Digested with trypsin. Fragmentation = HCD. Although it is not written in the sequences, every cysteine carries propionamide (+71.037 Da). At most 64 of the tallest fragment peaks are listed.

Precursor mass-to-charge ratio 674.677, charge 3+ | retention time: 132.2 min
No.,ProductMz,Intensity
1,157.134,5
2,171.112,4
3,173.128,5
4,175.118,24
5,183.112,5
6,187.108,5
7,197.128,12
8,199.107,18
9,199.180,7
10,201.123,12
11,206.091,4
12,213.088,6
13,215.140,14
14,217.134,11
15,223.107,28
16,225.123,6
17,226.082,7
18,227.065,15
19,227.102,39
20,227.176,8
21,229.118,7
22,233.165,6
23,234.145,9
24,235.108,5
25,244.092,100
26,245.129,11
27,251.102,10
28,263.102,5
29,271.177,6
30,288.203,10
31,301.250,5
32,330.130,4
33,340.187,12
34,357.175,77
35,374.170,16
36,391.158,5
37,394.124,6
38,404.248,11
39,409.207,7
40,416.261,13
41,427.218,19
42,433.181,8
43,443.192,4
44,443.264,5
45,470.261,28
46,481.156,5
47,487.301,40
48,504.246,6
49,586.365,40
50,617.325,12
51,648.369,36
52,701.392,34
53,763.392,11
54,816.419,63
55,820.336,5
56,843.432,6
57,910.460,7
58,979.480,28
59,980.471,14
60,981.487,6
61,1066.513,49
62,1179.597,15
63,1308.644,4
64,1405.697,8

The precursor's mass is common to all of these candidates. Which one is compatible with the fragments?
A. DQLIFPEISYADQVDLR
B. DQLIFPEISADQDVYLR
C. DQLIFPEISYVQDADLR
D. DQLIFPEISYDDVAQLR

The answer is D. Matched fragment ions of the b and y series: 13 for A, 12 for B, 13 for C and 16 for D.

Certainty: 99%
Identified fragments:
  171.11 internal-VA
  173.13 internal-IS-CO
  175.12 y1
  183.11 internal-IS-H2O
  199.11 internal-PE-CO
  199.18 internal-LI-CO
  201.12 internal-IS
  217.13 internal-FP-CO
  223.11 internal-SY-CO
  226.08 b2-H2O
  227.07 b2-NH3
  227.10 internal-PE
  227.18 internal-LI
  244.09 b2
  245.13 internal-FP
  251.10 internal-SY
  271.18 y2-NH3
  288.20 y2
  330.13 internal-DDV
  340.19 internal-PEI
  357.18 b3
  374.17 internal-FPE
  394.12 internal-YDD
  416.26 y3
  427.22 internal-PEIS
  470.26 b4
  481.16 internal-SYDD
  487.30 y4
  586.37 y5
  617.33 b5
  701.39 y6
  816.42 y7
  979.48 y8
  1066.51 y9
  1179.60 y10
  1308.64 y11
  1405.70 y12